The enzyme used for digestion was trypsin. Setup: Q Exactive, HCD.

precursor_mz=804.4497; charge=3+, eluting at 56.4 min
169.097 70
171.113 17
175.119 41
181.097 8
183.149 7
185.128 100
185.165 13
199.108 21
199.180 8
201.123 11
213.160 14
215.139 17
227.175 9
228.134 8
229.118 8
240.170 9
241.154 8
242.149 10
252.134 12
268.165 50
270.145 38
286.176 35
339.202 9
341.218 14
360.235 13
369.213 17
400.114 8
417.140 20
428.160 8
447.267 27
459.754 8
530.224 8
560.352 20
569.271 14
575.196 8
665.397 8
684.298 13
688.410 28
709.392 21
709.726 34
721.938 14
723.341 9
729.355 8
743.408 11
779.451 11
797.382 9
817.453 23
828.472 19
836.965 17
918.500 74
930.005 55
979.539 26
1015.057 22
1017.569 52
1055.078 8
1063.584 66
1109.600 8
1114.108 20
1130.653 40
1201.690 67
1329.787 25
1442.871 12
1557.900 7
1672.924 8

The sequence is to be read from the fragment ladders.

The 3+ precursor ion, m/z 804.4497, has neutral mass 2410.327 Da.

Start at 19.018 (water plus a proton) and follow the y series from the C-terminus:
y1 175.119: +156.101 = R
y3 360.235: +185.116 = a gap that could be G + K
y4 447.267: +87.032 = S
y5 560.352: +113.085 = L/I
y6 688.410: +128.058 = Q
y7 817.453: +129.043 = E
y8 918.500: +101.047 = T
y9 1017.569: +99.069 = V
y10 1130.653: +113.084 = L/I
y11 1201.690: +71.037 = A
y12 1329.787: +128.097 = K
y13 1442.871: +113.084 = L/I
y14 1557.900: +115.029 = D
y15 1672.924: +115.024 = D
Last y ion to MH+: 738.41 = residues not identified by this step

Starting from a proton (1.007), the b series reads from the N-terminus:
b2 185.128: +184.121 = a gap that could be A + L/I
b3 286.176: +101.048 = T

Across the two ladders, b 286.176 to the complement of y 1672.924: 453.24 = residues not identified by this step

Putting the steps together: (184.121 Da)T(453.24 Da)DDLKALVTEQLS(185.116 Da)R. This is not a full sequence. Any L could be I.

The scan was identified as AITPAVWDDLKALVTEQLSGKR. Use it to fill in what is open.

184.121 Da is AI, whose residues add up to 184.121.
453.24 Da is PAVW, whose residues add up to 453.238.
185.116 Da is GK, whose residues add up to 185.116.
Whole peptide: calculated 2410.322 Da, measured 2410.327.

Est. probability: 99%
Assignments: b(2) at 185.128, y(8) at 918.500, internal-PA at 169.097, y(11) at 1201.690, y(19)++ at 1063.584, y(16)++ at 930.005, y(9) at 1017.569, b(3)-H2O at 268.165, y(1) at 175.119, y(10) at 1130.653, internal-TPA at 270.145, b(3) at 286.176, y(19)+++ isotope at 709.726, y(6) at 688.410, y(4) at 447.267, y(17)++ at 979.539, y(12) at 1329.787, y(7) at 817.453, y(18)++ at 1015.057, y(19)+++ at 709.392, internal-TP at 199.108, y(20)++ at 1114.108, y(5) at 560.352, internal-WDD at 417.140, internal-AV at 171.113, y(15)++ at 836.965, internal-IT at 215.139, internal-TPAV at 369.213, internal-PAVWD at 569.271, y(13)++ at 721.938, internal-LV at 213.160, internal-PAVWDD at 684.298, y(3) at 360.235, internal-LV-CO at 185.165, y(13) at 1442.871, internal-TPA-H2O at 252.134, internal-VT at 201.123, y(14)++ at 779.451, internal-QL at 242.149, y(8)++ at 459.754, y(12)++ at 665.397, internal-WDDL at 530.224, y(15) at 1672.924, internal-TP-H2O at 181.097, internal-DL at 229.118, y(14) at 1557.900